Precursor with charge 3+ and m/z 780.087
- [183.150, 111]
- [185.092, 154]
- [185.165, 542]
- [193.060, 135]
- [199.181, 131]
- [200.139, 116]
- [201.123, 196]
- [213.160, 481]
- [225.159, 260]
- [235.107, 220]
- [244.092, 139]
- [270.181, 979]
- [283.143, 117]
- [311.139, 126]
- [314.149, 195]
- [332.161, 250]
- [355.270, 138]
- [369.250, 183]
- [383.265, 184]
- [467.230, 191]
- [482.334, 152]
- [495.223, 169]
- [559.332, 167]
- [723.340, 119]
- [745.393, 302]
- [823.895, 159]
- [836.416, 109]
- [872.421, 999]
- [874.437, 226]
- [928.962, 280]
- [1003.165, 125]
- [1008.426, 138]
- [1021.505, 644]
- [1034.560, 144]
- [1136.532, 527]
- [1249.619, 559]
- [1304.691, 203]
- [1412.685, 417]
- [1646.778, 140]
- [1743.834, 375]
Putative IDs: {"IGVIVLPSFYLDFEGERQQK": "98%"}
Explained intensity: 82%
Bond coverage: 12 of 19
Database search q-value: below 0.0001
Protein match: Carboxyl-terminal protease (prc, Q8KDJ6)
Location: 341-360
Protein's organism: Chlorobaculum tepidum
Residues the ladder does not order: I1-V3, S8-F9, G15-E16, R17-K20
Assigned peaks:
| m/z | ion |
|---|---|
| 559.33 | y4 |
| 745.39 | y6 |
| 874.44 | y7 |
| 1021.51 | y8 |
| 1136.53 | y9 |
| 1249.62 | y10 |
| 1412.69 | y11 |
| 1646.78 | y13 |
| 823.90 | y13++ |
| 1743.83 | y14 |
| 872.42 | y14++ |
| 928.96 | y15++ |
| 270.18 | b3 |
| 383.27 | b4 |
| 482.33 | b5 |
| 355.27 | a4 |
| 185.09 | PS internal |
| 185.17 | VI-CO internal |
| 213.16 | VI internal |
| 235.11 | SF internal |
| 283.14 | FY-CO internal |
| 311.14 | FY internal |
| 314.15 | PSF-H2O internal |
| 332.16 | PSF internal |
| 369.25 | GVIV internal |
| 495.22 | PSFY internal |
| 723.34 | PSFYLD internal |

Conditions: Sample: Chlorobaculum tepidum TLS. Sample conditions: material: whole cell lysate; time: 40 hours post incubation. Digestion protease: trypsin. Method used for fragmentation: HCD.